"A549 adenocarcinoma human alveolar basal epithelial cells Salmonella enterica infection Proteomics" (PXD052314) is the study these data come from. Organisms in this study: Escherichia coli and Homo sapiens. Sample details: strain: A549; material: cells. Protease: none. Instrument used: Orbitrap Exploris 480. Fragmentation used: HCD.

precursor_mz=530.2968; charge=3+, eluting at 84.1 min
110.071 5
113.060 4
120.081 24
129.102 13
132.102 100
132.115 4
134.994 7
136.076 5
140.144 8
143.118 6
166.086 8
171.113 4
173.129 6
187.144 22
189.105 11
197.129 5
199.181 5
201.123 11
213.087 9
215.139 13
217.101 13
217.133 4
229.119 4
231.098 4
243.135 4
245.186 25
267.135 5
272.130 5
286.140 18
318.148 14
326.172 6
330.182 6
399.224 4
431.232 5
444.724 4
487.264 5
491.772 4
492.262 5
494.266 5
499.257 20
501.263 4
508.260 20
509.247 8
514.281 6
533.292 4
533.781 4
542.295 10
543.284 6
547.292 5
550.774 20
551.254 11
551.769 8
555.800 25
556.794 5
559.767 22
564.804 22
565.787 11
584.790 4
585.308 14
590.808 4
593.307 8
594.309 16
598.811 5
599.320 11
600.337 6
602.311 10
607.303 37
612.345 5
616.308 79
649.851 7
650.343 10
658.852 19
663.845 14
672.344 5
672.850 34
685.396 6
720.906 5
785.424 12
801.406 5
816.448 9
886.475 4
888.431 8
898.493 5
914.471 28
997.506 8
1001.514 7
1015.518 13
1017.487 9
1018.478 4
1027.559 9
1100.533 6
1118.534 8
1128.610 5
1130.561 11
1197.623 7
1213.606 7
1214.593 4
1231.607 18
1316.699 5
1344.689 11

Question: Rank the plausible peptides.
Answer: DRGKQSLETICLLL - confident, 99%

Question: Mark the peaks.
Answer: 132.102 = y1; 173.129 = int. SL-28; 187.144 = int. TI-28; 189.105 = int. IC-28; 197.129 = int. TI-18; 201.123 = int. SL; 213.087 = int. ET-18; 215.139 = int. TI; 217.101 = int. IC; 231.098 = int. ET; 243.135 = int. LE; 245.186 = y2; 272.130 = b2; 318.148 = int. TIC; 330.182 = int. ICL; 431.232 = int. TICL; 499.257 = b9-18^2; 508.260 = b9^2; 555.800 = b10-18^2; 564.804 = b10^2; 585.308 = b5; 607.303 = b11-18^2; 616.308 = b11^2; 663.845 = b12-18^2; 672.344 = b6; 672.850 = b12^2; 785.424 = b7; 886.475 = a8; 914.471 = b8; 997.506 = b9-18; 1015.518 = b9; 1128.610 = b10; 1213.606 = b11-18; 1214.593 = b11-17; 1231.607 = b11; 1316.699 = a12; 1344.689 = b12

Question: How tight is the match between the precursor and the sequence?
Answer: Since the calculated m/z is 530.2958, the error works out to +2.0 ppm.